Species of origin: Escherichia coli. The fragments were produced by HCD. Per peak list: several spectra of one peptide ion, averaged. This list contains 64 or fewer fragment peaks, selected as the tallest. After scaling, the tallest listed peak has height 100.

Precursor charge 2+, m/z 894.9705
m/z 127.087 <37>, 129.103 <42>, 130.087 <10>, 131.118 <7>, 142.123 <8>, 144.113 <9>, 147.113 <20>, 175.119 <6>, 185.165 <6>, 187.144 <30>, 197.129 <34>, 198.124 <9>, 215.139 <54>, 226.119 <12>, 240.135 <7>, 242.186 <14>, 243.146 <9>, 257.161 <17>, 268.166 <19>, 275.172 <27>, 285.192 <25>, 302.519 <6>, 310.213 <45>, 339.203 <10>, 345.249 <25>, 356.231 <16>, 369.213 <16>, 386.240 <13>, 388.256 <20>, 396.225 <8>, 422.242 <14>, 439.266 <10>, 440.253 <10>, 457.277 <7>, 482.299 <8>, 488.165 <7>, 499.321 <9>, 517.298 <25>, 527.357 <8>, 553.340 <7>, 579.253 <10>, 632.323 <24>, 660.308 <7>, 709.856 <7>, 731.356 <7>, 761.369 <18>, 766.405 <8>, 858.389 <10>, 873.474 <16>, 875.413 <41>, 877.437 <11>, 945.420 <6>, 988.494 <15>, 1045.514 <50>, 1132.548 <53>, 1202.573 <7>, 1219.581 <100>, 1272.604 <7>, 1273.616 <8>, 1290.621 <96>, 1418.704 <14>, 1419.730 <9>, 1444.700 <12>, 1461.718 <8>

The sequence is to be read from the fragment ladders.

A precursor at m/z 894.9705 with charge 2+ means a neutral mass of 1787.926 Da.

y series from the C-terminal end, starting value H2O + H+ (19.018):
y1 147.113: +128.095 = K
y2 275.172: +128.059 = Q
y3 388.256: +113.084 = L/I
y4 517.298: +129.042 = E
y5 632.323: +115.025 = D
y6 761.369: +129.046 = E
y7 875.413: +114.044 = N
y8 988.494: +113.081 = L/I
y9 1045.514: +57.020 = G
y10 1132.548: +87.034 = S
y11 1219.581: +87.033 = S
y12 1290.621: +71.040 = A
y13 1418.704: +128.083 = K
Last y -> MH+ (whole peptide): 370.23 = an unassigned stretch

From these steps alone: [370.23 Da]KASSGLNEDELQK. L stands for leucine or isoleucine, which have the same mass.

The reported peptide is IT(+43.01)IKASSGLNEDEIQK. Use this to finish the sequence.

IT(+43.01)I accounts for the 370.23 gap (calc. 370.222).
Total: 1787.927 Da calculated, 1787.926 Da from the precursor.

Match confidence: 0.99
Peak annotations: 147.113 is y1 +K, 275.172 is y2 +Q, 388.256 is y3 +I, 517.298 is y4 +E, 632.323 is y5 +D, 761.369 is y6 +E, 875.413 is y7 +N, 988.494 is y8 +L, 1045.514 is y9 +G, 1132.548 is y10 +S, 1219.581 is y11 +S, 1290.621 is y12 +A, 1418.704 is y13 +K, 709.856 is y13 2+, 766.405 is y14 2+ +I, 499.321 is b4, 129.103 is y1-H2O, 130.087 is y1-NH3, 257.161 is y2-H2O, 858.389 is y7-NH3, 240.135 is b2-H2O, 482.299 is b4-NH3, 553.340 is b5-NH3, 242.186 is int(IK), 386.240 is int(T(+43.01)IK), 457.277 is int(T(+43.01)IKA), 488.165 is int(NEDE), 1419.730 is y13 isotope